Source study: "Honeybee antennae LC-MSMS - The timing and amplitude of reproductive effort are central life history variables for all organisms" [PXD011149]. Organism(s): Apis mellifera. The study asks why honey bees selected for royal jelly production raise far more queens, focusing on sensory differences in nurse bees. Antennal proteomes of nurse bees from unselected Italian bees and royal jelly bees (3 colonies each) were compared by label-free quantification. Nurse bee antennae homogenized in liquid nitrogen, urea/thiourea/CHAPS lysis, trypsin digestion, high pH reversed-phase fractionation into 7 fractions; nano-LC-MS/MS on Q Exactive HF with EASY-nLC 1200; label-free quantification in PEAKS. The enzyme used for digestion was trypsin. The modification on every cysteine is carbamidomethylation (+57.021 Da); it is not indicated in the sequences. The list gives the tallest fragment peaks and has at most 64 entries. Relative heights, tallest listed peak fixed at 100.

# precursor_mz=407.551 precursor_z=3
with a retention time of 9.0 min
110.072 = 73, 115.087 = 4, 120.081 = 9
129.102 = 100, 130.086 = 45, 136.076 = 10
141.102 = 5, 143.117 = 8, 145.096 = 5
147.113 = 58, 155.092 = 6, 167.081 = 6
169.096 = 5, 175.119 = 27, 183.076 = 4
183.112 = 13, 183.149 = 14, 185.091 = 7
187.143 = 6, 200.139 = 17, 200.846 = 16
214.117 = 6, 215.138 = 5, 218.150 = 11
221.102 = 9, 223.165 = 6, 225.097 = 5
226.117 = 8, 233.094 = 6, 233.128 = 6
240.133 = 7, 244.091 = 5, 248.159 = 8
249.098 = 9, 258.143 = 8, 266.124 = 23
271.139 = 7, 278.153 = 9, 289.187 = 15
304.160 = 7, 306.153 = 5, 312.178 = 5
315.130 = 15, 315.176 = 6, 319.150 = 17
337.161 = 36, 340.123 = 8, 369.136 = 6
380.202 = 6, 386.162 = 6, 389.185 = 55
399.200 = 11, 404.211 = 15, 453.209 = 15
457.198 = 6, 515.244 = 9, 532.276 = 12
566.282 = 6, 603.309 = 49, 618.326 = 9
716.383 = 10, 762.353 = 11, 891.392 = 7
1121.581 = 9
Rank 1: HQAAPIAQDAAK (secure, 99%)
Modified residues: none | Monoisotopic mass: 1219.6309 Da | Matched intensity: 60% | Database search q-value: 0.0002 | Protein's organism: Apis mellifera | Neutral mass: 1219.631 Da | Order not shown by the fragments: H1-Q2, A4-P5
Identified fragments: 110.072 [H immonium] | 129.102 [y1-H2O+] | 130.086 [y1-NH3+] | 141.102 [int(AP-CO)] | 145.096 [y3++] | 147.113 [y1+] | 169.096 [int(AP)] | 200.139 [y2-H2O+] | 218.150 [y2+] | 240.133 [int(AAP)] | 244.091 [int(QD)] | 249.098 [b2-NH3+] | 266.124 [b2+] | 271.139 [int(QAA)] | 289.187 [y3+] | 315.130 [int(AQD)] | 319.150 [b3-H2O+] | 337.161 [b3+] | 404.211 [y4+] | 515.244 [y5-NH3+] | 532.276 [y5+] | 603.309 [y6+] | 618.326 [b6+] | 716.383 [y7+]